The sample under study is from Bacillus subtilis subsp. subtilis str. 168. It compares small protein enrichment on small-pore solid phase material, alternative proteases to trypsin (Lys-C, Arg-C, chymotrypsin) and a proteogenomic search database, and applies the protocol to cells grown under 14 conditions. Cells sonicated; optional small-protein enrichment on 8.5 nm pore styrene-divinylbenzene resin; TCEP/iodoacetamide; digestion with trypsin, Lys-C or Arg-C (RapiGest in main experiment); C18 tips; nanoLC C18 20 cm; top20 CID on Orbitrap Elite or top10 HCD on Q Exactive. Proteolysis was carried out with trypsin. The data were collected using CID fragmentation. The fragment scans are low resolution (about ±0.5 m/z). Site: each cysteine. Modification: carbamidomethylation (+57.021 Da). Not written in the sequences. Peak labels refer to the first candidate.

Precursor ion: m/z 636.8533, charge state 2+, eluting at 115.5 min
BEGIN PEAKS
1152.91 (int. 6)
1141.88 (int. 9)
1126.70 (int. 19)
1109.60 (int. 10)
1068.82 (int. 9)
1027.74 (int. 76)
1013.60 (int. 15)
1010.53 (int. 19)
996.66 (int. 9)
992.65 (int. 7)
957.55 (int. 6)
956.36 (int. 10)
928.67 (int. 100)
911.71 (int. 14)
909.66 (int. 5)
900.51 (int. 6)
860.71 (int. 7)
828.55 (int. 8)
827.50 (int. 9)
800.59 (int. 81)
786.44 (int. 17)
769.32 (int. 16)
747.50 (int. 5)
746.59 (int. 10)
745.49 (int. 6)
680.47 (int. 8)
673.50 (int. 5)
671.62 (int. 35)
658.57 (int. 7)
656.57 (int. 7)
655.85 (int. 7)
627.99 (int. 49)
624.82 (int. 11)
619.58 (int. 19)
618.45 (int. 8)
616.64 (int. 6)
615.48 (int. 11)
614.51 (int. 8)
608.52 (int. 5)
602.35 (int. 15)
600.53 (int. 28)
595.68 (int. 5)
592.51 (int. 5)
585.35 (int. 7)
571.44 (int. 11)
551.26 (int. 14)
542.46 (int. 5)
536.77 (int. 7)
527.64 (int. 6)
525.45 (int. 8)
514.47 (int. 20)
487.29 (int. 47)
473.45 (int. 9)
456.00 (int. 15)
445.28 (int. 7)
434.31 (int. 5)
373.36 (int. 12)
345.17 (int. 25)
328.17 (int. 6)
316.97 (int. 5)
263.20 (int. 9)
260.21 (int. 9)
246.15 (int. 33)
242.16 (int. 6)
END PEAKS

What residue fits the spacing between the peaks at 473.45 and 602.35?
Spacing 128.90 -> glutamate (E), residue mass 129.04.

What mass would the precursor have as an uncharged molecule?
That works out to 1271.692 Da: (m/z − 1.00728) × 2.

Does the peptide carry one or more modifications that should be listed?
No, none.

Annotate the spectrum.
y(2) +LK at 260.21; y(3) +L at 373.36; y(4) +N at 487.29; y(5) +L at 600.53; y(6) +A at 671.62; y(7) +E at 800.59; y(8) +Q at 928.67; y(9) +V at 1027.74; y(9)++ at 514.47; y(10) +N at 1141.88; y(10)++ at 571.44; b(2) +MN at 246.15; b(3) +V at 345.17; b(4) +Q at 473.45; b(5) +E at 602.35; b(6) +A at 673.50; b(7) +L at 786.44; b(8) +N at 900.51; b(9) +L at 1013.60; b(10) +L at 1126.70; y(8)-H2O++ at 456.00; b(3)-NH3 at 328.17; b(5)-NH3 at 585.35; b(9)-NH3 at 996.66; b(10)-NH3 at 1109.60; a(4) at 445.28; precursor-H2O++ at 627.99

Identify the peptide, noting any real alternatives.
MNVQEALNLLK, very strong, 99%

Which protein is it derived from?
Zinc-specific metallo-regulatory protein (zur, P54479), residues 1 to 11.

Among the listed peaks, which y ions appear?
y2, y3, y4, y5, y6, y7, y8, y9 and y10.

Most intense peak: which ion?
The signal at m/z 928.67 corresponds to y(8), namely the last 8 residues (QEALNLLK), charge 1+.